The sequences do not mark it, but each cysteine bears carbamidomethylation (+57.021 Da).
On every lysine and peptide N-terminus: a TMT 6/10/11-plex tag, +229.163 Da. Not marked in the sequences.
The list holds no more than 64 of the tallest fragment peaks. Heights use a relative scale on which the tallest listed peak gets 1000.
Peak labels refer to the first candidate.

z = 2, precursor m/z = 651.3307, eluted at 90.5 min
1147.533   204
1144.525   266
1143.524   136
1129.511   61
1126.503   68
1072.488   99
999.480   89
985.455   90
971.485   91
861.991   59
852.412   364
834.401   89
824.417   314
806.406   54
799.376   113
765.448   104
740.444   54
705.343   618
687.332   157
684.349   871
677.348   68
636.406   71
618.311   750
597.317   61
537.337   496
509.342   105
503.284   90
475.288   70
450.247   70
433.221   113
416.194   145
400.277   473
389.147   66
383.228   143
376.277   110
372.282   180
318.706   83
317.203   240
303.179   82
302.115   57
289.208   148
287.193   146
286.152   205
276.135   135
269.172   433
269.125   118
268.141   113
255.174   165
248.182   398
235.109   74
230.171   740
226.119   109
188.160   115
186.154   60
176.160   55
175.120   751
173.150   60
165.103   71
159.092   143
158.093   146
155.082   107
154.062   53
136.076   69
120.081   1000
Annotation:
175.120: y1 +R
303.179: y2 +Q
450.247: y3 +F
597.317: y4 +F
684.349: y5 +S
799.376: y6 +D
985.455: y7 +W
317.203: b1 +S
503.284: b2 +W
618.311: b3 +D
705.343: b4 +S
852.412: b5 +F
999.480: b6 +F
158.093: y1-NH3
286.152: y2-NH3
433.221: y3-NH3
687.332: b4-H2O
834.401: b5-H2O
289.208: a1
475.288: a2
677.348: a4
824.417: a5
971.485: a6
235.109: int. SF
276.135: int. FQ
302.115: int. WD
389.147: int. WDS
120.081: F immonium
159.092: W immonium
230.171: tag ion
Proposed peptide: SWDSFFQR
Estimated probability: 99%
Competing matches: none
Formula: C58[13C]4H85N14[15N]O16 | Precursor error: +5.0 ppm | Bonds covered: 7 of 7 | Protein's organism: Mus musculus | Order not fixed by the main ion series: none

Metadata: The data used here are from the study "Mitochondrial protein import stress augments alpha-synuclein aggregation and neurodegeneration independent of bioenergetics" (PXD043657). Sample origin: Mus musculus. Sample conditions: material: spinal cord, Triton X-100 insoluble fraction; extract: 0.5% Triton X-100 insoluble fraction. Proteolysis was carried out with trypsin. Acquisition was done on Orbitrap Fusion Lumos.